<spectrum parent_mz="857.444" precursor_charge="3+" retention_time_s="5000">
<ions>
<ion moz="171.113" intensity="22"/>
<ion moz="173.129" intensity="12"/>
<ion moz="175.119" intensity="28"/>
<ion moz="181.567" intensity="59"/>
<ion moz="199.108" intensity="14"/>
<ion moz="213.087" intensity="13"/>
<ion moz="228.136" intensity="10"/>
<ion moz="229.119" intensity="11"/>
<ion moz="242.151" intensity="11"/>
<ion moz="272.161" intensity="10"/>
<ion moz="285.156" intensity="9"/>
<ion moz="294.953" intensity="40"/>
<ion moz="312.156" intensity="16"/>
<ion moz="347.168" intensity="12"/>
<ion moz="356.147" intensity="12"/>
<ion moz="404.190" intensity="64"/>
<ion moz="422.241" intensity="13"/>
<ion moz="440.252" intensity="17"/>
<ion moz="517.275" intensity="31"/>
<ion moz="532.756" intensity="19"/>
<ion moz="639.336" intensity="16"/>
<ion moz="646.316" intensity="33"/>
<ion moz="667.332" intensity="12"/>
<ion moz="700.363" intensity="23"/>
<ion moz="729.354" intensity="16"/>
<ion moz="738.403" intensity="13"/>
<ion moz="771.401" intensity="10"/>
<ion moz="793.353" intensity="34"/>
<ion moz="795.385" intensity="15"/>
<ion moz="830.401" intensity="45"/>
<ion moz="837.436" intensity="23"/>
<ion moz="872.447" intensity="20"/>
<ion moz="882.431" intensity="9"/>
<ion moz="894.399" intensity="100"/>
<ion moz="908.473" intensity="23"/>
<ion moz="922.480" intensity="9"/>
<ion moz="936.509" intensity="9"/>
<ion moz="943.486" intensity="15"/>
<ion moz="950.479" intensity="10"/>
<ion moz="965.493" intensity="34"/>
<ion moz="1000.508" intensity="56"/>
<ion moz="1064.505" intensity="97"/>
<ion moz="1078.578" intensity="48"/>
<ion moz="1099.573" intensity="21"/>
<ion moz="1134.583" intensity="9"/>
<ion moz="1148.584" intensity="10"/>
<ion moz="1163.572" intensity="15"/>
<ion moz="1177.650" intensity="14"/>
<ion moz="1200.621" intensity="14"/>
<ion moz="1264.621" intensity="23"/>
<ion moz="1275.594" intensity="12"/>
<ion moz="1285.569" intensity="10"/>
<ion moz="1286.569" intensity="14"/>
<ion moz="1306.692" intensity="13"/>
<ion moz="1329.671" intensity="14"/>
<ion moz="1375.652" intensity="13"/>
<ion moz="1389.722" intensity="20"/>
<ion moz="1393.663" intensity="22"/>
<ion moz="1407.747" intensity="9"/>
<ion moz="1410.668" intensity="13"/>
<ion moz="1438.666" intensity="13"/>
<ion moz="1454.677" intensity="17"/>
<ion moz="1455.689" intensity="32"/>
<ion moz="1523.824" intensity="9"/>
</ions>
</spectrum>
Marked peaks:
175.12,y1 +R
347.17,y3 +GD
404.19,y4 +G
517.28,y5 +I
646.32,y6 +E
793.35,y7 +M[Oxidation]
894.40,y8 +T
1064.51,y9 +K[Acetyl]
532.76,y9++
1163.57,y10 +V
1264.62,y11 +T
1393.66,y12 +E
171.11,b2 +LG
242.15,b3 +A
440.25,b5 +PT
795.39,b8 +PEE
908.47,b9 +L
965.49,b10 +G
1078.58,b11 +L
1177.65,b12 +V
1306.69,b13 +E
1407.75,b14 +T
729.35,y7-CH4SO
830.40,y8-CH4SO
1000.51,y9-CH4SO
1099.57,y10-CH4SO
1200.62,y11-CH4SO
1329.67,y12-CH4SO
1375.65,y12-H2O
422.24,b5-H2O
1389.72,b14-H2O
199.11,internal PT
228.14,internal IGG
229.12,internal VE
272.16,internal K[Acetyl]T
356.15,internal PEE
639.34,internal PEELGL
667.33,internal PTPEEL
Plausible peptides:
1. LGAPTPEELGLVETVK[Acetyl]TM[Oxidation]EIGGDR | firm
Elemental formula: C110H184N28O40S | Theoretical neutral mass: 2569.2945 Da | Intensity explained: 70% | Protein match: T-complex protein 1 subunit theta (CCT8, P47079) | Organism: Saccharomyces cerevisiae | Neutral mass: 2569.310 Da | Order not fixed by the main ion series: L1-G2, P4-T5, P6-E8, G22-D23

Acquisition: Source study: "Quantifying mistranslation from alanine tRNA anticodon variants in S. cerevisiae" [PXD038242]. This one is from Saccharomyces cerevisiae. Conditions of this sample: material: cells; medium: medium lacking leucine and uracil. Proteolytic enzyme: trypsin. The instrument was Orbitrap Eclipse, and the fragmentation method was HCD.